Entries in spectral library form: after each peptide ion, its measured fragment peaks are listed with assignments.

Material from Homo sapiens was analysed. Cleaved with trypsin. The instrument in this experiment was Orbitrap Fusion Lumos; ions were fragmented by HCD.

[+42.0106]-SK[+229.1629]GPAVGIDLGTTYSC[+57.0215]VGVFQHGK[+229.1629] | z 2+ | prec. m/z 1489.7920
178.32 [999]
1096.62 [737] b9
811.49 [642] b6
570.36 [637] y3
712.42 [521] b5
845.48 [478] y5
433.30 [460] y2
230.17 [440] cleaved tag
1480.78 [390] prec-H2O²⁺
544.33 [361] b3
1001.57 [337] y7
868.50 [319] b7
783.49 [311] a6
487.31 [266] b2
698.42 [243] y4
684.42 [227] a5
981.59 [184] b8
376.27 [150] y1
1209.70 [148] b10
953.61 [137]
1347.71 [135] y10
1100.63 [126] y8
178.34 [117]
944.56 [109] y6
1510.77 [96] y11
1895.67 [93]
681.38 [90] y4-NH3
348.83 [90]
1481.22 [88]
868.70 [88]
1266.74 [87] b11
956.38 [82]
212.58 [70]
215.70 [65]
222.69 [63]
163.24 [63]
156.70 [62]
116.03 [53]
Estimated confidence: firm